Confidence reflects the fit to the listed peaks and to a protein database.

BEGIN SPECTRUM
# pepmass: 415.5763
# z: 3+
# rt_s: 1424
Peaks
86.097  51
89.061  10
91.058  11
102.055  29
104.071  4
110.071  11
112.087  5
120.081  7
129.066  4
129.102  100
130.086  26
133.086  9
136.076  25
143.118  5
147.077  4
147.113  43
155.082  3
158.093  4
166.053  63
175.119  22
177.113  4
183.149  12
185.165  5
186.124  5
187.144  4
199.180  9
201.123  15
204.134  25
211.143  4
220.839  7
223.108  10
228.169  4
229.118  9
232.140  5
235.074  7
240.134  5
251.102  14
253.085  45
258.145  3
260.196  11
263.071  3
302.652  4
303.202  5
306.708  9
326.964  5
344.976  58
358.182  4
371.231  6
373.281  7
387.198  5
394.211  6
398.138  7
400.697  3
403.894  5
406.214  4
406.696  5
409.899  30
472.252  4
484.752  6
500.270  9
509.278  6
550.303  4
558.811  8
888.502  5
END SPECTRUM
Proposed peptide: KVEEEEKLLK (high)
Formula: C55H97N13O19 | Mass error: +3.8 ppm | Intensity explained: 43% | Backbone bonds with an ion: 6 of 9 | Precursor neutral mass: 1243.707 Da | Order not shown by the fragments: E4-K7
Explained peaks: 147.113 y1; 260.196 y2; 373.281 y3; 187.144 y3²⁺; 888.502 y7; 509.278 y8²⁺; 558.811 y9²⁺; 228.169 b2; 129.102 y1-H2O; 130.086 y1-NH3; 306.708 y5-H2O²⁺; 371.231 y6-H2O²⁺; 500.270 y8-H2O²⁺; 550.303 y9-NH3²⁺; 211.143 b2-NH3; 484.752 b8-NH3²⁺; 409.899 prec-NH3³⁺; 86.097 imm(L/I); 102.055 imm(E)

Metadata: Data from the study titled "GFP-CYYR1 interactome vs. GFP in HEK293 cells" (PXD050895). The sample comes from Homo sapiens. Sample details: strain: HEK293; material: cell lysate; extract: GFP-Trap affinity pull-down. Protease: trypsin. Setup: Q Exactive HF-X, HCD.